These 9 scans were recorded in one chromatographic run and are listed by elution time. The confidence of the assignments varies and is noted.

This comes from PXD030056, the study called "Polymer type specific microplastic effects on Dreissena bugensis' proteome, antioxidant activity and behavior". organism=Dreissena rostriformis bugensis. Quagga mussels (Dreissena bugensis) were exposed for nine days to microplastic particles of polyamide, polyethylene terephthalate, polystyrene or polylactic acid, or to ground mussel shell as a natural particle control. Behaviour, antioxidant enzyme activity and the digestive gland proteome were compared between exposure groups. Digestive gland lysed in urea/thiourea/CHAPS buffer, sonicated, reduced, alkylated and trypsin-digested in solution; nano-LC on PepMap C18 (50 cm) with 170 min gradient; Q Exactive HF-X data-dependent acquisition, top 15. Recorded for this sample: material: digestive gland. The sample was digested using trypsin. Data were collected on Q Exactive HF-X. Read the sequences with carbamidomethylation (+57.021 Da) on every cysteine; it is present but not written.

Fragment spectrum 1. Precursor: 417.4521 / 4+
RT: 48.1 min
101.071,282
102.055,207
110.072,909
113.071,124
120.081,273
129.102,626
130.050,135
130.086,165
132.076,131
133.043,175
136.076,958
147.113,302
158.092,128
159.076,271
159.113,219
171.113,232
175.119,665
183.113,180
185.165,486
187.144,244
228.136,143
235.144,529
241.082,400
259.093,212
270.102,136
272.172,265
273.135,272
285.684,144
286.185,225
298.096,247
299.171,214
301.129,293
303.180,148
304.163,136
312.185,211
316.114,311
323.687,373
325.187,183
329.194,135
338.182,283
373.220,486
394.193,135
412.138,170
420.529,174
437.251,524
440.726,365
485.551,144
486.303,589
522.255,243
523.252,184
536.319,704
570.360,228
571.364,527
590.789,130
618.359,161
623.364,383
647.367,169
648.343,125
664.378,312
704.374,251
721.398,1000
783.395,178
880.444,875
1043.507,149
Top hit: VLNCHYPCHLT(fo)PK
Confidence: strong
Annotation:
147.113 y1
486.303 y4
623.364 y5
312.185 y5 2+
783.395 y6
880.444 y7
440.726 y7 2+
1043.507 y8
522.255 y8 2+
590.789 y9 2+
394.193 y9 3+
485.551 y11 3+
523.252 y12 3+
129.102 y1-H2O
130.086 y1-NH3
303.180 y5-H2O 2+
185.165 a2
110.072 imm(H)
133.043 imm(C(cam))
136.076 imm(Y)

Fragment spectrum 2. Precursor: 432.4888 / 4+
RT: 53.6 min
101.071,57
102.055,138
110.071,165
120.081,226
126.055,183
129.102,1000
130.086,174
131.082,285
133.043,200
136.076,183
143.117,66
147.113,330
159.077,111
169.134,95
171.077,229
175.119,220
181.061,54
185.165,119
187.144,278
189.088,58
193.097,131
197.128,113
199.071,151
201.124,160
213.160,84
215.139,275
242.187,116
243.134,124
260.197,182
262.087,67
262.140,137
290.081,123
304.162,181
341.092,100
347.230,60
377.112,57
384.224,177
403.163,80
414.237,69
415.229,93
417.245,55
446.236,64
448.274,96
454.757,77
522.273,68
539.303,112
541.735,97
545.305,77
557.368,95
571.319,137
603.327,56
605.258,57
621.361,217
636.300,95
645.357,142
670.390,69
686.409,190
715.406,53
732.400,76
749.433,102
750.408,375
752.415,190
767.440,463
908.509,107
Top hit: ESCEIVLKPVSHTVK picked at isotope +1
Confidence: very strong
Annotation:
147.113 y1
347.230 y3
571.319 y5
670.390 y6
767.440 y7
384.224 y7 2+
448.274 y8 2+
377.112 b3
129.102 y1-H2O
130.086 y1-NH3
749.433 y7-H2O
750.408 y7-NH3
199.071 b2-H2O
102.055 a1
189.088 a2
403.163 internal CEI
110.071 imm(H)
133.043 imm(C(cam))

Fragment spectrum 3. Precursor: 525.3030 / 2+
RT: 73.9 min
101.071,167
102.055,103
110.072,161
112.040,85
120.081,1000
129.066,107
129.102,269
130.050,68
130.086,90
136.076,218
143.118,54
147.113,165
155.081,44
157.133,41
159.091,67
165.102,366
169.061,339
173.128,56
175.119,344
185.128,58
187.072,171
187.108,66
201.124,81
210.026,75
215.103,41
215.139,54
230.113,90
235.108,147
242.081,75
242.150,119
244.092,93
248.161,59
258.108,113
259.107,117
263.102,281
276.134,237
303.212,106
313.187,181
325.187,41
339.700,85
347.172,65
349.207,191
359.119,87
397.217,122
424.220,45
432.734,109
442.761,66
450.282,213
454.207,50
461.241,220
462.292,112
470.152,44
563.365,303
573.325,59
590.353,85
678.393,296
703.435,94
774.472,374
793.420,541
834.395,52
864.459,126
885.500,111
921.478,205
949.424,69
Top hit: FQALQITTK
Confidence: very strong
Annotation:
147.113 y1
248.161 y2
349.207 y3
462.292 y4
590.353 y5
703.435 y6
774.472 y7
276.134 b2
347.172 b3
129.102 y1-H2O
130.086 y1-NH3
573.325 y5-NH3
442.761 y8-H2O 2+
259.107 b2-NH3
313.187 internal QAL
101.071 imm(Q)
120.081 imm(F)

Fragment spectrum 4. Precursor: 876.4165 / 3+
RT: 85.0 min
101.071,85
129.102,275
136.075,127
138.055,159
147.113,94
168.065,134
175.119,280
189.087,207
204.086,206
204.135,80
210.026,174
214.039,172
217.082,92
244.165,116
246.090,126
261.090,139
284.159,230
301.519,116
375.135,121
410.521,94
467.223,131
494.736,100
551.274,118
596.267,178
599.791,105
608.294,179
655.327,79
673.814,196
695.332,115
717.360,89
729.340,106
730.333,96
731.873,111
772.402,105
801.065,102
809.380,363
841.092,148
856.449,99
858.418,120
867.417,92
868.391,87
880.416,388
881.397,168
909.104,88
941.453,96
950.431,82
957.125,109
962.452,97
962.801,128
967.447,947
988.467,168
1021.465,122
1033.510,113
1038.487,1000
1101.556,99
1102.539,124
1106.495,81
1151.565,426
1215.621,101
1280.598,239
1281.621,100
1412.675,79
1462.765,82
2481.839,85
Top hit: STLSEKNNNLNMELASANVEYER picked at isotope +1
Confidence: very strong
Annotation:
175.119 y1
467.223 y3
596.267 y4
695.332 y5
809.380 y6
880.416 y7
967.447 y8
1038.487 y9
1151.565 y10
1280.598 y11
189.087 b2
988.467 b9
494.736 b9 2+
1101.556 b10
551.274 b10 2+
608.294 b11 2+
673.814 b12 2+
950.431 y8-NH3
1021.465 y9-NH3
868.391 y15-NH3 2+
284.159 b3-H2O
599.791 b11-NH3 2+
729.340 b13-H2O 2+
217.082 internal SE
246.090 internal NM
261.090 internal ME
375.135 internal NME
136.075 imm(Y)

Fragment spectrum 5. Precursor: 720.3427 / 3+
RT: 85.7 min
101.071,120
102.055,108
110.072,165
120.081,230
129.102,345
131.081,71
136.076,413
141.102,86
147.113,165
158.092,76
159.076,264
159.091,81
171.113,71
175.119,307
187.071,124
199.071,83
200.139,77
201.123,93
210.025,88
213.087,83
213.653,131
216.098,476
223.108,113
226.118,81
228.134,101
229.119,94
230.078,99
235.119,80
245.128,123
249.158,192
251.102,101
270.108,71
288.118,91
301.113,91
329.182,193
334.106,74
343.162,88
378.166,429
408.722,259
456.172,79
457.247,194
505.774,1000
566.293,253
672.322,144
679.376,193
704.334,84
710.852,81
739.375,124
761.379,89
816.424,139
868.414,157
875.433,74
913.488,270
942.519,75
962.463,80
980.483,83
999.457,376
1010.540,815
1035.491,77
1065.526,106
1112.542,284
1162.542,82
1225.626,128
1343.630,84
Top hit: TGENADNISMDPPHIYVER picked at isotope +1
Confidence: moderate
Annotation:
175.119 y1
566.293 y4
679.376 y5
408.722 y6 2+
913.488 y7
457.247 y7 2+
1010.540 y8
505.774 y8 2+
1343.630 y11
672.322 y11 2+
159.076 b2
288.118 b3
158.092 y1-NH3
270.108 b3-H2O
456.172 b5-NH3
131.081 a2
187.071 internal GE
200.139 internal NI-CO
201.123 internal IS
213.087 internal DP
228.134 internal NI
229.119 internal VE
230.078 internal DN
235.119 internal PH
301.113 internal GEN
334.106 internal SMD
343.162 internal DNI
739.375 internal PHIYVE
102.055 imm(E)
110.072 imm(H)
136.076 imm(Y)

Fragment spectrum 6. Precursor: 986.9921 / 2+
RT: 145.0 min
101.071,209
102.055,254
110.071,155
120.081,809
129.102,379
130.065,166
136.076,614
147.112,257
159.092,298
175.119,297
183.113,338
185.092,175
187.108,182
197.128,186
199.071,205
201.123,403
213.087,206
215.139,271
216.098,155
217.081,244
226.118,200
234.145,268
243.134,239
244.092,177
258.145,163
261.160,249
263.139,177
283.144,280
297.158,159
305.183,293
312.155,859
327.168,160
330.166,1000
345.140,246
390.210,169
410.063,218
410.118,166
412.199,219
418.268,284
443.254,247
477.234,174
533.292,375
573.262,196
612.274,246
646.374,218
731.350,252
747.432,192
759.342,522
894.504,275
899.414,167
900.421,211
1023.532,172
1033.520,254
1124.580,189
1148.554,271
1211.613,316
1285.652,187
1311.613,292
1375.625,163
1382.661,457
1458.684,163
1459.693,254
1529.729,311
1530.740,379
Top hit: LSELFGN(deam)SSEFTLEIASK
Confidence: very weak
Alternative assignments: LSELFGNSSEFTLEIASK picked at isotope +1 [very weak]
Annotation under the best match:
147.112 y1
234.145 y2
305.183 y3
418.268 y4
1124.580 y10
1211.613 y11
1530.740 y14
201.123 b2
330.166 b3
443.254 b4
129.102 y1-H2O
183.113 b2-H2O
312.155 b3-H2O
477.234 internal SELF
102.055 imm(E)
120.081 imm(F)

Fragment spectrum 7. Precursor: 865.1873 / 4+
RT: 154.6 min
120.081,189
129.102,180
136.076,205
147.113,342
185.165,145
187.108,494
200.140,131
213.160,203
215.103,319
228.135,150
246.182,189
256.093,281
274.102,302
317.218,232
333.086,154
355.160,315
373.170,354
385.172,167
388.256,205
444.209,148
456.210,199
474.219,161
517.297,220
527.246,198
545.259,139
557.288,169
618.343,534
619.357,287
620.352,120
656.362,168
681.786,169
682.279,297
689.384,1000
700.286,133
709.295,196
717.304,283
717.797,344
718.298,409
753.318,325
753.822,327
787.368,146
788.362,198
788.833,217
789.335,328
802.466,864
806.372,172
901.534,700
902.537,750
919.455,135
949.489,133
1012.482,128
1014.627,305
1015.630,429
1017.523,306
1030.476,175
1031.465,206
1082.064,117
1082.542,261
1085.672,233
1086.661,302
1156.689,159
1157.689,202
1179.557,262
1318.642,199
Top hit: DVTSMYSGINLIGPHAQQLLSDVTETSTLTHK picked at isotope +1
Confidence: weak
Alternative assignments: DVTSMYSGIN(deam)LIGPHAQQLLSDVTETSTLTHK [very weak]
Annotation under the best match:
147.113 y1
1017.523 y9
1318.642 y12
1082.064 y20 2+
215.103 b2
129.102 y1-H2O
385.172 b4-H2O
187.108 a2
136.076 imm(Y)

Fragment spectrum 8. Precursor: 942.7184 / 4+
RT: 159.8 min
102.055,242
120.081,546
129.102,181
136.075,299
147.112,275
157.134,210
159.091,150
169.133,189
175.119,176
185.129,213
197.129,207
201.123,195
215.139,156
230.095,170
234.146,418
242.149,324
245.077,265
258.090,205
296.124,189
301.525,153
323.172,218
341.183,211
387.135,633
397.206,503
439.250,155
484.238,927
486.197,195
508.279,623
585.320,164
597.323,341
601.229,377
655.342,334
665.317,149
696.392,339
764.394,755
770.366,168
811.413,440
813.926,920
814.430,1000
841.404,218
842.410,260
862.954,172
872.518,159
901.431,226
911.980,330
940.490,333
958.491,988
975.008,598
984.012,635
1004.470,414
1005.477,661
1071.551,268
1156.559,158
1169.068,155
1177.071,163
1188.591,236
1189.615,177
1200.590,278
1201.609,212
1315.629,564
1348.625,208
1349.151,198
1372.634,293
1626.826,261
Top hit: SAYAVN(deam)GVAKIQTEIMTNGPVEAAFTVYADFPTYK
Confidence: very weak
Alternative assignments: SAYAVNGVAKIQTEIMTN(deam)GPVEAAFTVYADFPTYK [very weak]; SAYAVNGVAKIQTEIMTNGPVEAAFTVYADFPTYK picked at isotope +1 [very weak]
Annotation under the best match:
147.112 y1
508.279 y4
655.342 y5
770.366 y6
841.404 y7
1004.470 y8
129.102 y1-H2O
901.431 y16-NH3 2+
1200.590 b24-NH3 2+
102.055 imm(E)
120.081 imm(F)
136.075 imm(Y)

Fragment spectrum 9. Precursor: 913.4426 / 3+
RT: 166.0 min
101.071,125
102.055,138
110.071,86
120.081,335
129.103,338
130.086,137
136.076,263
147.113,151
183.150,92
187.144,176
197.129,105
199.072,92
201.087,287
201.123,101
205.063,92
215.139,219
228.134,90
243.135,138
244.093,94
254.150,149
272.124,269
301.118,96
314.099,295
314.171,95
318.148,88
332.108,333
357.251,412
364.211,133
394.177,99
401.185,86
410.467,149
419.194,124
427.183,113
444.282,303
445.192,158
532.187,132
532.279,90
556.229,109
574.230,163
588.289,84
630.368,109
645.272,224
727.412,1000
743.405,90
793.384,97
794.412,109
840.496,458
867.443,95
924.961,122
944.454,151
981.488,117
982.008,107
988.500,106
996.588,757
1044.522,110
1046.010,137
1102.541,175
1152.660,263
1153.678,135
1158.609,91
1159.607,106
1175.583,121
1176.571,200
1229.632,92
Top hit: DSELEAFM(ox)VCQNEGIGVLPWSPLK picked at isotope +3
Confidence: strong
Annotation:
147.113 y1
357.251 y3
444.282 y4
727.412 y6
364.211 y6 2+
840.496 y7
996.588 y9
332.108 b3
445.192 b4
574.230 b5
645.272 b6
129.103 y1-H2O
130.086 y1-NH3
314.099 b3-H2O
427.183 b4-H2O
556.229 b5-H2O
201.087 internal EA
215.139 internal EL-CO
228.134 internal GIG
243.135 internal EL
244.093 internal NE
314.171 internal LEA
394.177 internal FM(ox)V
101.071 imm(Q)
102.055 imm(E)
120.081 imm(F)